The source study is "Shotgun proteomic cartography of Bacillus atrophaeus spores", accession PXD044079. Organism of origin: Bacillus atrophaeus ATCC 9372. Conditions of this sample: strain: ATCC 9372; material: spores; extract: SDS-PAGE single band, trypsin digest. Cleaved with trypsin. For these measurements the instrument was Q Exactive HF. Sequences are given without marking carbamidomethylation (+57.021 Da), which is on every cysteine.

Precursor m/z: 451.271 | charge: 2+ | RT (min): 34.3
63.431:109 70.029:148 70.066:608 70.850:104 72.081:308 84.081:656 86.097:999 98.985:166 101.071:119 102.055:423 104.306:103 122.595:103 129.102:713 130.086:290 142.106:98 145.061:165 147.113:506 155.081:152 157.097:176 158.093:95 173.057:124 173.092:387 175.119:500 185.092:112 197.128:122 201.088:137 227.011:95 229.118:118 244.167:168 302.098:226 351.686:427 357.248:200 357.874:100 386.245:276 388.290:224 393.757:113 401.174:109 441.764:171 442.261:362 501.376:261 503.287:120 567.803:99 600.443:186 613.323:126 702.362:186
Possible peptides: {"DGEVILKK": 0.99}
Chemical formula: C40H72N10O13
Monoisotopic mass: 900.5280 Da
Intensity explained: 51%
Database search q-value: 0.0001
Taxon: Bacillus atrophaeus
Measured neutral mass: 900.527 Da
Residues the ladder does not order: L6-K7
Assigned peaks: y1 147.113, y3 388.290, y4 501.376, y5 600.443, y7^2 393.757, b2 173.057, b3 302.098, y1-H2O 129.102, y1-NH3 130.086, a2 145.061, precursor-H2O^2 442.261, imm V 72.081, imm K-NH3 84.081, imm L/I 86.097, imm E 102.055